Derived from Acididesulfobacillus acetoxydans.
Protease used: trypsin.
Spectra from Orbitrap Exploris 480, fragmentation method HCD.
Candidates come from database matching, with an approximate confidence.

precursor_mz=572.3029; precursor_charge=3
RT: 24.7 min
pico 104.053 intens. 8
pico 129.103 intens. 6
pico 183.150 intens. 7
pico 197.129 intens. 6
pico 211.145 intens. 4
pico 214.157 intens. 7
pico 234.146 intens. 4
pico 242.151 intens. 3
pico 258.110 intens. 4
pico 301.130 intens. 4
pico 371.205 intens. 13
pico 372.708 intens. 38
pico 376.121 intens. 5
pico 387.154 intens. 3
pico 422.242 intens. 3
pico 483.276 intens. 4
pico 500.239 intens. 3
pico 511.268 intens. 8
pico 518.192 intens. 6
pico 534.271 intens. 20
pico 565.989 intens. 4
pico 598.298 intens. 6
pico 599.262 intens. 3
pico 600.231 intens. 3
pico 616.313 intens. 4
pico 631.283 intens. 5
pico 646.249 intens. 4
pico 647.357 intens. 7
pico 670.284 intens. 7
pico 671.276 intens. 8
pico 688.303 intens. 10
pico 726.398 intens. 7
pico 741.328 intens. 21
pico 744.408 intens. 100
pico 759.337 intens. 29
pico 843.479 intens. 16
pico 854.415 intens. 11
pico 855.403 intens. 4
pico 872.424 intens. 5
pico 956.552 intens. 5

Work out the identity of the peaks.
104.053 = imm M | 129.103 = y1-H2O | 183.150 = int(PI-CO) | 197.129 = int(VP) | 211.145 = int(PI) | 214.157 = a2 | 234.146 = y2 | 242.151 = b2 | 258.110 = int(DAA) | 301.130 = int(YH) | 371.205 = y3 | 372.708 = y6^2 | 376.121 = int(MED) | 387.154 = int(EDAA) | 422.242 = y7^2 | 511.268 = int(PIYH) | 534.271 = y4 | 598.298 = int(PIYHS) | 600.231 = b5-NH3 | 647.357 = y5 | 670.284 = b6-H2O | 671.276 = b6-NH3 | 688.303 = b6 | 726.398 = y6-H2O | 741.328 = b7-H2O | 744.408 = y6 | 759.337 = b7 | 843.479 = y7 | 854.415 = b8-H2O | 855.403 = b8-NH3 | 872.424 = b8 | 956.552 = y8

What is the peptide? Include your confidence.
QIMEDAAIVPIYHSK
Confidence: 0.99

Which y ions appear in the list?
y2, y3, y4, y5, y6, y7 and y8.

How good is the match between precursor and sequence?
The calculated value is m/z 572.2993, and the resulting error is +6.3 ppm.

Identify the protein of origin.
Periplasmic oligopeptide-binding protein (DEACI_1014, A0A8S0WWL1), residues 517 to 531.

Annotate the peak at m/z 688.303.
It is b6 at m/z 688.303: the first 6 residues (QIMEDA), charge 1+.